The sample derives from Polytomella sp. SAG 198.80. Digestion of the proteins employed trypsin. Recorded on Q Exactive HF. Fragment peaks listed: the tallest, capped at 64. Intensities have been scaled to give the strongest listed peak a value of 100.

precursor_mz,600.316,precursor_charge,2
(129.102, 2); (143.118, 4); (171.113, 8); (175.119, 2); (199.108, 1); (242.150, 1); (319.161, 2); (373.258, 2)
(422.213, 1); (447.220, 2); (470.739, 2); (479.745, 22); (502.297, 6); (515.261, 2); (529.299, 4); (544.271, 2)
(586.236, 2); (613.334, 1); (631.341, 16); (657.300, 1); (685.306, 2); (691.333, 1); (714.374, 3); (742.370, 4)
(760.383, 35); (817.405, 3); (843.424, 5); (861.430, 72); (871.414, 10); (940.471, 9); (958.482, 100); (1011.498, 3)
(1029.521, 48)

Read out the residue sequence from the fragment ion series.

The neutral mass of the precursor (m/z 600.316, 2+) is 1198.617 Da.

y ladder as read from the C-terminus, with water plus a proton (19.018) as the base:
y1 175.119: +156.101 = R
y3 373.258: +198.139 = tentatively V + V
y4 502.297: +129.039 = E
y5 631.341: +129.044 = E
y6 760.383: +129.042 = E
y7 861.430: +101.047 = T
y8 958.482: +97.052 = P
y9 1029.521: +71.039 = A
Difference between MH+ and the last y ion: 170.10 = perhaps A + V, or G + L/I (order unknown)

b series, N-terminal end first, starting from the mass of a proton (1.007):
b2 171.113: +170.106 = perhaps A + V, or G + L/I (order unknown)
b3 242.150: +71.037 = A

What the steps support is [170.106 Da]APTEEE[198.139 Da]R; they leave the rest open.

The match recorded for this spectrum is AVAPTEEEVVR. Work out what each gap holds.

170.106 Da is AV, whose residues add up to 170.106.
198.139 Da is VV, whose residues add up to 198.137.
The peptide's calculated mass is 1198.619 Da.

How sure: 0.99
Fragment ions:
  175.119 y1
  373.258 y3
  502.297 y4
  631.341 y5
  760.383 y6
  861.430 y7
  958.482 y8
  479.745 y8²⁺
  1029.521 y9
  515.261 y9²⁺
  171.113 b2
  242.150 b3
  613.334 y5-H2O
  742.370 y6-H2O
  843.424 y7-H2O
  422.213 y7-H2O²⁺
  940.471 y8-H2O
  470.739 y8-H2O²⁺
  143.118 a2
  199.108 int(PT)
  586.236 int(PTEEE)
  685.306 int(PTEEEV)